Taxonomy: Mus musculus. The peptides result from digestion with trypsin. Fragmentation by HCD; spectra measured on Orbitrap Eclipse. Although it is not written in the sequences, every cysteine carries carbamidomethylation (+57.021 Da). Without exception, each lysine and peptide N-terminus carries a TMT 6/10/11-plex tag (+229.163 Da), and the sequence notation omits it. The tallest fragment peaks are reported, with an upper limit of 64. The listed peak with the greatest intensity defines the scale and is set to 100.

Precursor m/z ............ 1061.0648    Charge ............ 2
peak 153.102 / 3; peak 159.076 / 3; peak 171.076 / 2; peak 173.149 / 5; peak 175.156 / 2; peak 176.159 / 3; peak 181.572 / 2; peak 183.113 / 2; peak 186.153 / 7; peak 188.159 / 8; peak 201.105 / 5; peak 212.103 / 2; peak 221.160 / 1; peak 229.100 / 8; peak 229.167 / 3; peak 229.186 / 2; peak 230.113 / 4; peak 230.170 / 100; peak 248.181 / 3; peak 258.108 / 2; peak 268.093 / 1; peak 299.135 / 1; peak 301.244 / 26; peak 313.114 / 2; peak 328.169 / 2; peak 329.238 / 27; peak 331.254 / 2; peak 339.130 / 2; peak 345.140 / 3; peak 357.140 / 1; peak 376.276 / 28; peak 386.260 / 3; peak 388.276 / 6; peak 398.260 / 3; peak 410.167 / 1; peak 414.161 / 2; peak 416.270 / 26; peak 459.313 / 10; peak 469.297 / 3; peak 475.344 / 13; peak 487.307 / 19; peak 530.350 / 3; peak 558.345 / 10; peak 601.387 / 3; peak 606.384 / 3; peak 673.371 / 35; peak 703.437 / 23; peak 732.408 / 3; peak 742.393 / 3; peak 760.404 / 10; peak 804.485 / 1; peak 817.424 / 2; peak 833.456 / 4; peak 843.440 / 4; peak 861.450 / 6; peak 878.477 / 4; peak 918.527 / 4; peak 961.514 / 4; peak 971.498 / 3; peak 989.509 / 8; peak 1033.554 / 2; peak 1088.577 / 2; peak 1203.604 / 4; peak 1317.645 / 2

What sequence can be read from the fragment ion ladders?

Since the precursor at m/z 1061.0648 has charge 2+, its neutral mass is 2120.115 Da.

y ladder as read from the C-terminus, with water plus a proton (19.018) as the base:
y1 376.276: +357.258 = K(+229.16)
y2 475.344: +99.068 = V
y3 606.384: +131.040 = M
y4 703.437: +97.053 = P
y5 804.485: +101.048 = T
y ion 918.527: +114.042 = a mass that would fit N, or G + G
y ion 1033.554: +115.027 = D
Subtracting the last y ion from MH+: 1087.57 = an unread stretch

Stepping through the b ions from the N-terminus, beginning from a proton (1.007):
b1 329.238: +328.231 = V with the terminal +229.16
b2 416.270: +87.032 = S
b3 487.307: +71.037 = A
b4 558.345: +71.038 = A
b5 673.371: +115.026 = D
b6 760.404: +87.033 = S
b7 861.450: +101.046 = T
b8 989.509: +128.059 = Q
b9 1088.577: +99.068 = V
b10 1203.604: +115.027 = D
b ion 1317.645: +114.041 = a mass that would fit N, or G + G

Reading, N- to C-terminus: VSAADSTQVD<114.041>TPMVK (unresolved stretches are given as masses).

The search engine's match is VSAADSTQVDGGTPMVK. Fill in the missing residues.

The gap of 114.041 is GG, calculated 114.043.
The peptide's calculated mass is 2120.119 Da.

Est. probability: 0.99
Fragment ions: 159.076 [internal SA], 201.105 [internal PM-CO], 212.103 [internal TQ-H2O], 229.100 [internal PM], 230.113 [internal TQ], 230.170 [whole tag], 258.108 [internal AAD], 301.244 [a1], 328.169 [internal PMV], 329.238 [b1], 345.140 [internal SAAD], 376.276 [y1], 388.276 [a2], 398.260 [b2-H2O], 416.270 [b2], 459.313 [a3], 469.297 [b3-H2O], 475.344 [y2], 487.307 [b3], 530.350 [a4], 558.345 [b4], 606.384 [y3], 673.371 [b5], 703.437 [y4], 732.408 [a6], 742.393 [b6-H2O], 760.404 [b6], 804.485 [y5], 833.456 [a7], 843.440 [b7-H2O], 861.450 [b7], 918.527 [y7], 961.514 [a8], 971.498 [b8-H2O], 989.509 [b8], 1033.554 [y8], 1088.577 [b9], 1203.604 [b10], 1317.645 [b12]